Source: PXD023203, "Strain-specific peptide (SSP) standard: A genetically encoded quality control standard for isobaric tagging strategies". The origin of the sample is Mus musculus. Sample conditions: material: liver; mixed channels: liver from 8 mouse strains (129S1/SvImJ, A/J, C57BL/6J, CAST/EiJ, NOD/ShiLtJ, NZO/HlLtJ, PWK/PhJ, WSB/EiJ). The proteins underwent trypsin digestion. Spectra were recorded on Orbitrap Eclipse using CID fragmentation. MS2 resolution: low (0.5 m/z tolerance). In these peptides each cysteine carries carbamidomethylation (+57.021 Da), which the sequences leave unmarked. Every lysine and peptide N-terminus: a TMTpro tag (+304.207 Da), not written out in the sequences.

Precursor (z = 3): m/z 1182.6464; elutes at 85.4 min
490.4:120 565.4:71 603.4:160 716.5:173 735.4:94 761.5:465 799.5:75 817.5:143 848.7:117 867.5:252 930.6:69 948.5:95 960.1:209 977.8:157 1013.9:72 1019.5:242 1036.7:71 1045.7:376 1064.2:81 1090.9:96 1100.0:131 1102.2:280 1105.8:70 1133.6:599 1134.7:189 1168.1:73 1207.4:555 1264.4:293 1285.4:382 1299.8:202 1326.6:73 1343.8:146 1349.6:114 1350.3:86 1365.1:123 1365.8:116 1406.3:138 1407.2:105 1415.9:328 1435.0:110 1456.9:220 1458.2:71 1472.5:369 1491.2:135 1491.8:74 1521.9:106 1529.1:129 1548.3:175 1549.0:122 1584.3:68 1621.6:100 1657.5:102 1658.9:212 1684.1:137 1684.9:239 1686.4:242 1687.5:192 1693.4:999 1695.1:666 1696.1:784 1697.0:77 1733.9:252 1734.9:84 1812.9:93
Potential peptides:
#1 GQILTMANPIIGNGGAPDTTARDELGLNK (99%)
Modified residues: only the fixed ones
Error: +0.1 ppm
Share of listed intensity explained: 59%
Bonds covered: 19 of 28
From protein: Carbamoyl-phosphate synthase [ammonia], mitochondrial (Cps1, Q8C196)
Precursor neutral mass: 3544.917 Da
Order taken from the database: G1-Q2, P9-I10, G12-N13, G15-A16, P17-D18, T19-D23
Fragment annotation: 565.4 -> y2, 735.4 -> y4, 848.7 -> y5, 1521.9 -> y11, 761.5 -> y11^2, 1733.9 -> y13, 960.1 -> y16^2, 1045.7 -> y18^2, 1102.2 -> y19^2, 1207.4 -> y21^2, 1264.4 -> y22^2, 1299.8 -> y23^2, 1365.1 -> y24^2, 1415.9 -> y25^2, 1472.5 -> y26^2, 1529.1 -> y27^2, 490.4 -> b2, 603.4 -> b3, 716.5 -> b4, 817.5 -> b5, 948.5 -> b6, 1019.5 -> b7, 1133.6 -> b8, 1343.8 -> b10, 1456.9 -> b11, 1684.9 -> b14, 1812.9 -> b16, 1285.4 -> b23^2, 1349.6 -> b24^2, 1406.3 -> b25^2, 1435.0 -> b26^2, 1491.2 -> b27^2, 1548.3 -> b28^2, 1036.7 -> y18-18^2, 930.6 -> b6-18, 1134.7 -> b8 M+1, 1734.9 -> y13 M+1